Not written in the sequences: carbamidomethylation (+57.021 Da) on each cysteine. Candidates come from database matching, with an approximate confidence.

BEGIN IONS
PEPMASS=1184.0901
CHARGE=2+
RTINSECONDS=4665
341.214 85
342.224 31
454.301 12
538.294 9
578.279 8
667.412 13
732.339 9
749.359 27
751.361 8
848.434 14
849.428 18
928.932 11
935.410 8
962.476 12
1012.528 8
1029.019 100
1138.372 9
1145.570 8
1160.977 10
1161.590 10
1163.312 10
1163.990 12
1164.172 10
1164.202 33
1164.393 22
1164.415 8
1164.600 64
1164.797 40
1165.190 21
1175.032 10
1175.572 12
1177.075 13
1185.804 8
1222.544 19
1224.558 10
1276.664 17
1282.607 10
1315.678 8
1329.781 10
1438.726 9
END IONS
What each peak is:
ion	m/z
y3	341.214
y4	454.301
y6	667.412
y11	1276.664
y19++	1029.019
b7	749.359
b8	848.434
b9	962.476
y13-H2O++	751.361
b7-NH3	732.339
precursor-NH3++	1175.572
internal PAGNVV	538.294
Ranked matches:
1) YFPAGNVVNEGFFEENVLPPK: 90%
Molecular formula: C112H159N25O32; Calculated monoisotopic mass: 2366.1583 Da; Precursor mass error: +3.1 ppm; Intensity explained: 42%; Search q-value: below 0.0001; Protein's organism: Homo sapiens; Order not fixed by the main ion series: Y1-F2, P3-V7, G11-E15, N16-V17, P19-K21

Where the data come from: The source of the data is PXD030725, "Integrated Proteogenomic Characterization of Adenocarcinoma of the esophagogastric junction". Organism: Homo sapiens. Proteomic and phosphoproteomic profiling of esophagogastric junction adenocarcinoma tumors and paired normal adjacent tissues from patients. The design supports tumor versus normal adjacent tissue comparisons and comparison of proteomic subtypes among tumors. Digestion of the proteins employed trypsin. Acquisition instrument: autoflex.